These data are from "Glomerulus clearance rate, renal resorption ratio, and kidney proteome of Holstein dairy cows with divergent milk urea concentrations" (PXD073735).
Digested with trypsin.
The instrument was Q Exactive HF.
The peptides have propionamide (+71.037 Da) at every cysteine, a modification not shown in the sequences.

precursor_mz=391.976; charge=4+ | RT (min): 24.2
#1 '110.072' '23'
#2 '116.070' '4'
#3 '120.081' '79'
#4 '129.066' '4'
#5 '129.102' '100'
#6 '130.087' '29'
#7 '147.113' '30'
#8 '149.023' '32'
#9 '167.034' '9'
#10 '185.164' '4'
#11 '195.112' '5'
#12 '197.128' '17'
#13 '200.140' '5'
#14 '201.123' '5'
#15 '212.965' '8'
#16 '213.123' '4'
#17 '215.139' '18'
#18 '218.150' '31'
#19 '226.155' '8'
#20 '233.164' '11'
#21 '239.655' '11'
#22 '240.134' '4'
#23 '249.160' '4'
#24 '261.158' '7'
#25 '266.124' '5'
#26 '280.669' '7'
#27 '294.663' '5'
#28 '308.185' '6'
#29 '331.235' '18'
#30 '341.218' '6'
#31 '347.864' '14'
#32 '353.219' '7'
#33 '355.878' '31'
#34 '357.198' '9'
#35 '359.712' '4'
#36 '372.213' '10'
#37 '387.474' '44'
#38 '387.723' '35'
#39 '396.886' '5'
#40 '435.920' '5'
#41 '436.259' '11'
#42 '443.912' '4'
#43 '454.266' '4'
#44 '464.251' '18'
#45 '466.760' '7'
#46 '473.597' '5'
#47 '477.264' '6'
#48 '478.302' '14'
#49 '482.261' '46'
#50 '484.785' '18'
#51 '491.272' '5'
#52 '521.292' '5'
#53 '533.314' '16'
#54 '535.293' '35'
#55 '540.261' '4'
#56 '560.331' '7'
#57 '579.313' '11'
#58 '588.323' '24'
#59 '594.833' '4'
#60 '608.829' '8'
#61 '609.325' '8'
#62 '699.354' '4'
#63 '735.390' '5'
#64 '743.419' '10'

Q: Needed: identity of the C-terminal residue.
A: K = lysine.

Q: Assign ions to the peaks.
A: {"147.113": "y1", "218.150": "y2", "331.235": "y3", "478.302": "y4", "239.655": "y4 2+", "308.185": "y5 2+", "743.419": "y7", "372.213": "y7 2+", "436.259": "y8 2+", "484.785": "y9 2+", "533.314": "y10 2+", "355.878": "y10 3+", "473.597": "b13 3+", "129.102": "y1-H2O", "130.087": "y1-NH3", "200.140": "y2-H2O", "201.123": "y2-NH3", "353.219": "b3-H2O", "482.261": "b4-H2O", "579.313": "b5-H2O", "466.760": "b9-H2O 2+", "535.293": "b10-H2O 2+", "608.829": "b11-H2O 2+", "609.325": "b11-NH3 2+", "215.139": "a2", "387.474": "p-H2O 4+", "387.723": "p-NH3 4+", "129.066": "GA internal", "195.112": "PP internal", "226.155": "PK internal", "233.164": "FL-CO internal", "261.158": "FL internal", "266.124": "GAH internal", "491.272": "PKGAH internal", "588.323": "PPKGAH internal", "110.072": "imm H", "120.081": "imm F"}

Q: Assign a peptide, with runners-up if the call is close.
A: ELKEPPKGAHFLAK (high, 99%)

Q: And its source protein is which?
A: Dihydrofolate reductase (DHFR, P00376), residues 79 to 92.

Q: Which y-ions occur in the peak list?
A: y1, y2, y3, y4, y5, y7, y8, y9 and y10.

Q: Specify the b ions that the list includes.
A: b13.